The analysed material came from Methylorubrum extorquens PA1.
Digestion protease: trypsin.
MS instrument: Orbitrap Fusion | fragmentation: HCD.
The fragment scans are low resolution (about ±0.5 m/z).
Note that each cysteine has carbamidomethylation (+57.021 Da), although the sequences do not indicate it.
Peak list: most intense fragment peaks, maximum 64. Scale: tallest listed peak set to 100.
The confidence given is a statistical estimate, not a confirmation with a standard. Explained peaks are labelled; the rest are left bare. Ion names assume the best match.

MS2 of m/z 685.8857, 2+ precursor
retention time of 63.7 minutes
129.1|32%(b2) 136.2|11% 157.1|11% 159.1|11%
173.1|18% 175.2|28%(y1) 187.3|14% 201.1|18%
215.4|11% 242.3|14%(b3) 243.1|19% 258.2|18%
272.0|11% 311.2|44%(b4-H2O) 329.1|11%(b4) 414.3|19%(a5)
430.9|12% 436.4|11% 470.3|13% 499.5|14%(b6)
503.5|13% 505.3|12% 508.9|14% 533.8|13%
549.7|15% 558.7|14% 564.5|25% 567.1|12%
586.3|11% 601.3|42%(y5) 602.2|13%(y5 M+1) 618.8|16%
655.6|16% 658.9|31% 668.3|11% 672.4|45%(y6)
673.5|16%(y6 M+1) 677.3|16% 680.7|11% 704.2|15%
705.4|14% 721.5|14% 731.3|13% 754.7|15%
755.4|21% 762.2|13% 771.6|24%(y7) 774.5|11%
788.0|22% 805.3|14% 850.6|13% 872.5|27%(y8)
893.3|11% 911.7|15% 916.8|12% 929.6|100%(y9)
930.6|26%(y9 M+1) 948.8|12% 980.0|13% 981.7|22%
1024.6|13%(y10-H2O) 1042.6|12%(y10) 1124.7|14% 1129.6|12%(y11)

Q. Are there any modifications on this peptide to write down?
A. Nope.

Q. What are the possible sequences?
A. AGLSIGTVAPSLER
Confidence: near certain, 99%
Not ruled out: none

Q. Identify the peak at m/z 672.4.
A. You are looking at y6 at m/z 672.4, which corresponds to the last 6 residues (APSLER), charge 1+.

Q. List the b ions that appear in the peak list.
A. b2, b3, b4 and b6.

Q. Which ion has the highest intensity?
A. That's y9 at m/z 929.6, in other words the last 9 residues (GTVAPSLER), charge 1+.